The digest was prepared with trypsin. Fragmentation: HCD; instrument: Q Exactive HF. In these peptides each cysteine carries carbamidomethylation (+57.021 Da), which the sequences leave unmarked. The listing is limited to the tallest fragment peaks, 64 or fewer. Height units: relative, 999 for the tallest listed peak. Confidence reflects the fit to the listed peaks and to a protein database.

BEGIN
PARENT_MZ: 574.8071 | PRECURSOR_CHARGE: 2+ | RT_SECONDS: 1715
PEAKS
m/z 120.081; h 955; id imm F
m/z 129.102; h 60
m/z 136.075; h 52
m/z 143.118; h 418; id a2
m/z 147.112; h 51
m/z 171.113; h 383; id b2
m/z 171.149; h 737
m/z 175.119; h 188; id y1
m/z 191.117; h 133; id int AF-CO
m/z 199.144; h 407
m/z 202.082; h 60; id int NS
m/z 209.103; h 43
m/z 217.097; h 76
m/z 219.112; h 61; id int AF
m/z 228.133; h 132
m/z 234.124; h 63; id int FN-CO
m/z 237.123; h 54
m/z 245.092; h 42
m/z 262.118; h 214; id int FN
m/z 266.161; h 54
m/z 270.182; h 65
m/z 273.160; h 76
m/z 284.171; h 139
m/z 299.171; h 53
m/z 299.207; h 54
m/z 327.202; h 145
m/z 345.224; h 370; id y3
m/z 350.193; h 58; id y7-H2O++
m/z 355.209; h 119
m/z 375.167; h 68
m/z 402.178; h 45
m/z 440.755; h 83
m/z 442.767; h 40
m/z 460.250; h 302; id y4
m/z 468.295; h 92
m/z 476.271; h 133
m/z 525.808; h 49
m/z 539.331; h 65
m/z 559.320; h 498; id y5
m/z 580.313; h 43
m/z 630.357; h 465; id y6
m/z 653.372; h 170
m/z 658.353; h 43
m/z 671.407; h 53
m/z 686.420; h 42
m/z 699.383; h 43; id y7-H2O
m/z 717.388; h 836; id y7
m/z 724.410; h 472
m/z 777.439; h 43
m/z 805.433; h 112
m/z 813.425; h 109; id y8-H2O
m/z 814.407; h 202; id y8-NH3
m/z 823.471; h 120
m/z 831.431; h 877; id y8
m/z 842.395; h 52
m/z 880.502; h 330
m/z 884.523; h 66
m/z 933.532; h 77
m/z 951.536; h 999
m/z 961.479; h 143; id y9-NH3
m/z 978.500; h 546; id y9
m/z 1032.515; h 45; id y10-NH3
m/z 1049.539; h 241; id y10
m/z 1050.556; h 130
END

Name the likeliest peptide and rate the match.
VAFNSAVDAVR
ID confidence: 99%

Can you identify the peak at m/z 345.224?
Peak m/z 345.224 -> y3: the last 3 residues (AVR), charge 1+.

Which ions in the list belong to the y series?
y1, y3, y4, y5, y6, y7, y8, y9 and y10.

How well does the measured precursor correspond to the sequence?
By calculation the m/z is 574.8066, which means an error of +0.9 ppm.

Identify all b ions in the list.
b2.